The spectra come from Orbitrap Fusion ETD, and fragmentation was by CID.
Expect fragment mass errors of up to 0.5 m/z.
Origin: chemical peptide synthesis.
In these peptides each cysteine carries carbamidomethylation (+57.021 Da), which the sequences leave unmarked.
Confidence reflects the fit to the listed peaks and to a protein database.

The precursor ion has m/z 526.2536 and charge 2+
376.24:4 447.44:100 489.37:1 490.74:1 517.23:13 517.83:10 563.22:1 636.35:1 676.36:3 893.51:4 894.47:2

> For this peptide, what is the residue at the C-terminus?
Arginine, R.

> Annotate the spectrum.
447.44 (y7++) | 517.23 (p-H2O++) | 893.51 (y7) | 376.24 (y3) | 676.36 (b6) | 894.47 (y7 M+1) | 489.37 (y4) | 636.35 (y5) | 563.22 (b5)

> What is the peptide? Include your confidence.
ASPCFISNR (99%)